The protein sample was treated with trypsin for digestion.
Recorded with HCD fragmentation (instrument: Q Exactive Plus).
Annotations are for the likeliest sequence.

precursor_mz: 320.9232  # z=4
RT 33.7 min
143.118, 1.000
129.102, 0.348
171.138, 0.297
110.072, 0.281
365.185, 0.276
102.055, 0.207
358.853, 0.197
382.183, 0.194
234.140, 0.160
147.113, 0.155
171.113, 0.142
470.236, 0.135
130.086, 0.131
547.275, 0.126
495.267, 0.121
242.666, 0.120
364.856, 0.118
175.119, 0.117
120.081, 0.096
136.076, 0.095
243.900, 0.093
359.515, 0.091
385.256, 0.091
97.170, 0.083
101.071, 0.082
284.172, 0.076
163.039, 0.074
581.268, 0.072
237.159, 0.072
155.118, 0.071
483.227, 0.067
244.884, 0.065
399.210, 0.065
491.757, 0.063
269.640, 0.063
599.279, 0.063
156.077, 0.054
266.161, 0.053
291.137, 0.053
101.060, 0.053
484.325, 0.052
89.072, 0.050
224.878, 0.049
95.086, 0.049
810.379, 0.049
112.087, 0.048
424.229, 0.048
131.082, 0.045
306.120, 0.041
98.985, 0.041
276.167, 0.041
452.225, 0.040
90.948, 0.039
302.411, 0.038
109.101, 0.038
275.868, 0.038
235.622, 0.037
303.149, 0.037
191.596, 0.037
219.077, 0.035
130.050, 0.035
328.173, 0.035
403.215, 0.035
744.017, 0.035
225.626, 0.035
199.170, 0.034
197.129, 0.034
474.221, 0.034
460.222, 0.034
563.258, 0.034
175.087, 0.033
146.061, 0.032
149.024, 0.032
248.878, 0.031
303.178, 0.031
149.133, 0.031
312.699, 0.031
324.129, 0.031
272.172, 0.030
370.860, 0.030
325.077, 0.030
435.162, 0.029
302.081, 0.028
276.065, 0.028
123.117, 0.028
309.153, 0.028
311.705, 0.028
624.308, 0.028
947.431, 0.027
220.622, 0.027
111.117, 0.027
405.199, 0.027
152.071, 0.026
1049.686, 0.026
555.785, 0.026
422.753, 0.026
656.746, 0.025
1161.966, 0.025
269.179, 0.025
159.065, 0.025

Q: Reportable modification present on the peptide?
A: Negative.

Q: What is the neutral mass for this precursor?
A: From (m/z − 1.00728) × 4 we get 1279.664 Da.

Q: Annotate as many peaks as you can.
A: 101.071 [immonium Q] | 102.055 [immonium E] | 110.072 [immonium H] | 112.087 [immonium R-17] | 129.102 [y1-18] | 130.086 [y1-17] | 143.118 [a2] | 147.113 [y1] | 171.113 [b2] | 235.622 [y4(2+)] | 266.161 [y2-18] | 284.172 [y2] | 291.137 [y5-18(2+)] | 306.120 [internal GEH-18] | 324.129 [internal GEH] | 328.173 [y8(3+)] | 370.860 [y9(3+)] | 399.210 [internal QNR] | 452.225 [y4-18] | 470.236 [y4] | 491.757 [y8(2+)] | 547.275 [y9-17(2+)] | 555.785 [y9(2+)] | 581.268 [y5-18] | 599.279 [y5]

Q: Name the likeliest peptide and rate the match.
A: GLQNRIEGEHK
Match confidence: confident
Other candidates: -

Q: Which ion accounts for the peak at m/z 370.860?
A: The m/z 370.860 peak is y9(3+), meaning the last 9 residues (QNRIEGEHK), charge 3+.

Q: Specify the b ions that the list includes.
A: b2.

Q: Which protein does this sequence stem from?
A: Calcium-transporting ATPase (PMCA, Q59DP9), residues 159 to 169 (other genes whose proteins hold it: 1).